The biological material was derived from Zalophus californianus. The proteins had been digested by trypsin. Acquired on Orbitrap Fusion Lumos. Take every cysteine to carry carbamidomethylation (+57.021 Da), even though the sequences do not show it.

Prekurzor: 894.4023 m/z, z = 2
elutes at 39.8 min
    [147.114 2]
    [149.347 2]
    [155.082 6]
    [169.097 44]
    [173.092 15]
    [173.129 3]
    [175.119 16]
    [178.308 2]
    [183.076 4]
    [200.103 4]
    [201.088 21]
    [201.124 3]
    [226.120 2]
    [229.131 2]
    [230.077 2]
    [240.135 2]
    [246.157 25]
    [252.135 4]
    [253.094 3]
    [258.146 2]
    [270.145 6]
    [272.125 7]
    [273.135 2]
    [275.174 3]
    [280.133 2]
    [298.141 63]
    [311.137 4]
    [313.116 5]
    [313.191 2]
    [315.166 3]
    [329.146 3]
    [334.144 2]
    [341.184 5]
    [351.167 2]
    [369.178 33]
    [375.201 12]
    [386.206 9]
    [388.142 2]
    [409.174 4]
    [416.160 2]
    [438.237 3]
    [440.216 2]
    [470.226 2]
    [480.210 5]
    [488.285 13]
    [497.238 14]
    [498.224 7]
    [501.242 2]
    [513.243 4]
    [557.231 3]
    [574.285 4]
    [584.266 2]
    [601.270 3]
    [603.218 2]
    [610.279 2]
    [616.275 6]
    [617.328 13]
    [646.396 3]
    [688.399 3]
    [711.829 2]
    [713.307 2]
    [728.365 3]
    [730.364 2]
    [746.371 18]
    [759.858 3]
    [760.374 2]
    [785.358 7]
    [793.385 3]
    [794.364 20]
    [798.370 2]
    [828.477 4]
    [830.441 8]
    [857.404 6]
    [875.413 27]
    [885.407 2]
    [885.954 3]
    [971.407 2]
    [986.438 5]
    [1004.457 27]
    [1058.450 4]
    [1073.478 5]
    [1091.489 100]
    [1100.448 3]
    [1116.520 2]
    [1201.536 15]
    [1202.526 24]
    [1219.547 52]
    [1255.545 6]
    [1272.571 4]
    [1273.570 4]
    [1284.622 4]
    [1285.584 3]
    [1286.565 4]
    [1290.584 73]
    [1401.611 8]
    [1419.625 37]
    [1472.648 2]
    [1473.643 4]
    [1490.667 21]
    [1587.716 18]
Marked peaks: 175.119 [y1+] | 246.157 [y2+] | 375.201 [y3+] | 488.285 [y4+] | 617.328 [y5+] | 746.371 [y6+] | 875.413 [y7+] | 1004.457 [y8+] | 1091.489 [y9+] | 1219.547 [y10+] | 610.279 [y10++] | 1290.584 [y11+] | 1419.625 [y12+] | 1490.667 [y13+] | 1587.716 [y14+] | 794.364 [y14++] | 201.088 [b2+] | 298.141 [b3+] | 369.178 [b4+] | 498.224 [b5+] | 229.131 [y2-NH3+] | 728.365 [y6-H2O+] | 857.404 [y7-H2O+] | 986.438 [y8-H2O+] | 1073.478 [y9-H2O+] | 1201.536 [y10-H2O+] | 1202.526 [y10-NH3+] | 601.270 [y10-H2O++] | 1272.571 [y11-H2O+] | 1273.570 [y11-NH3+] | 1401.611 [y12-H2O+] | 1472.648 [y13-H2O+] | 1473.643 [y13-NH3+] | 785.358 [y14-H2O++] | 183.076 [b2-H2O+] | 280.133 [b3-H2O+] | 351.167 [b4-H2O+] | 480.210 [b5-H2O+] | 173.092 [a2+] | 270.145 [a3+] | 341.184 [a4+] | 470.226 [a5+] | 169.097 [internal PA] | 200.103 [internal AQ] | 272.125 [internal AEA] | 311.137 [internal EAQ-H2O] | 329.146 [internal EAQ] | 497.238 [internal PAEAQ] | 584.266 [internal PAEAQS]
Likeliest peptide: AEPAEAQSEEEEIEAR
Est. probability: 99%
Mods: none
Monoisotopic mass: 1786.7857 Da
Precursor error: +2.4 ppm
Explained intensity: 84%
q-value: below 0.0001
Protein match: Microtubule-associated protein (MAP2, A0A6J2CJF9)
Location: 1313-1328
Residues whose order the peaks leave open: A1-E2